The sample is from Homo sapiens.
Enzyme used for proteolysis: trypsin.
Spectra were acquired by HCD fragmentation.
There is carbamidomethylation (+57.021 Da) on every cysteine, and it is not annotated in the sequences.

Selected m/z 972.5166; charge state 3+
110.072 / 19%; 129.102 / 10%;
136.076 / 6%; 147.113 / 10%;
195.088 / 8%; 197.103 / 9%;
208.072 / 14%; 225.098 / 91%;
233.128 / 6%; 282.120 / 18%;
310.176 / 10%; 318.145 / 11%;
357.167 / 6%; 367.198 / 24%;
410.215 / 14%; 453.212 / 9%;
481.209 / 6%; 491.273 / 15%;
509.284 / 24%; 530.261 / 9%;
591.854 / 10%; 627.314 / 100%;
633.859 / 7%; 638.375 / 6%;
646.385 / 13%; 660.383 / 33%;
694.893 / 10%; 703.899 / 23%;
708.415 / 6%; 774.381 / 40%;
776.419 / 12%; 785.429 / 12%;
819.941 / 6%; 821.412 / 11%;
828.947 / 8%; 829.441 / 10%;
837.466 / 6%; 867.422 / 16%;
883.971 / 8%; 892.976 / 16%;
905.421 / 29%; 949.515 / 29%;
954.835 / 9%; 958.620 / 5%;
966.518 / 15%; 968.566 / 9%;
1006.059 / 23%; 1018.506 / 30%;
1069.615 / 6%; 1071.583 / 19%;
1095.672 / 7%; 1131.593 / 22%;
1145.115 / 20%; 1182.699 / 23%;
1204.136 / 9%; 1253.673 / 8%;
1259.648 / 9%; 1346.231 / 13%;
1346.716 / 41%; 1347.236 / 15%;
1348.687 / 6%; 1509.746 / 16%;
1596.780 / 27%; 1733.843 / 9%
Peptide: SHGKVKAFITLHSYSQLLMFPYGYK
Conf.: high, 99%
Modifications: none; Molecular formula: C139H207N33O34S; Precursor mass error: +2.6 ppm; Intensity explained: 86%; Stretches of unproven order: S1-H2, K6-A7, F8-I9
Identified fragments: y1 147.113 | y2 310.176 | y3 367.198 | y4 530.261 | y5 627.314 | y6 774.381 | y7 905.421 | y7^2 453.212 | y8 1018.506 | y9 1131.593 | y10 1259.648 | y12 1509.746 | y13 1596.780 | y14 1733.843 | y14^2 867.422 | y20^2 1204.136 | y21^2 1253.673 | y23^2 1346.231 | b2 225.098 | b3 282.120 | b4 410.215 | b5 509.284 | b7 708.415 | b9 968.566 | b10 1069.615 | b11 1182.699 | b11^2 591.854 | b12^2 660.383 | b13^2 703.899 | b14^2 785.429 | b15^2 828.947 | b16^2 892.976 | b17^2 949.515 | b18^2 1006.059 | b19^2 1071.583 | b20^2 1145.115 | y1-H2O 129.102 | b5-H2O 491.273 | b8-H2O 837.466 | b13-H2O^2 694.893 | b14-H2O^2 776.419 | b15-H2O^2 819.941 | b16-H2O^2 883.971 | a2 197.103 | parent-H2O^3 966.518 | int(HG) 195.088 | int(PYG) 318.145 | int(PYGY) 481.209 | immonium H 110.072 | immonium Y 136.076 | b15^2 iso1 829.441